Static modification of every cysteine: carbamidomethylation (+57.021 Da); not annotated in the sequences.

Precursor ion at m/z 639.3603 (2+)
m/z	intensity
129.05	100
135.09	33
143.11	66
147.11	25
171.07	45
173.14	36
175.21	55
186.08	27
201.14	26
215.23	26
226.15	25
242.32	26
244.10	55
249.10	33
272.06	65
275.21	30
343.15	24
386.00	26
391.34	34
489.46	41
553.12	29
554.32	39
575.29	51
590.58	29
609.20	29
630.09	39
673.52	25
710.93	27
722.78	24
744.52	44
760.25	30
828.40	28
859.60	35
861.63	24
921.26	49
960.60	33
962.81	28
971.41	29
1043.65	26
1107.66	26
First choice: AVM[Oxidation]TDAALTIKK (almost certain, 99%)
Formula: C55H100N14O18S
Precursor error: -0.0 ppm
Cleavages seen: 8 of 11
Protein: Aldehyde dehydrogenase (NAD) family protein (MSMEG_5859, A0R4J8)
Residues: 244-255
Neutral mass: 1276.706 Da
Peaks accounted for:
y1-18 129.05
a2 143.11
y1 147.11
b2 171.07
y2 275.21
y4 489.46
y10^2+ 554.32
prec-18^2+ 630.09
y6 673.52
y7 744.52
y8 859.60
y9 960.60
y10 1107.66

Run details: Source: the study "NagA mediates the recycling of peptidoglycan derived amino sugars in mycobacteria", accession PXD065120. The sample was sourced from Mycolicibacterium smegmatis. Sample details: material: whole cells; medium: Middlebrook 7H9; time: mid-exponential phase (OD600 0.8); genotype: wild type. The protease used was trypsin. Analysis was carried out on Orbitrap Fusion. Fragments were measured at unit resolution, so match them within 0.5 m/z.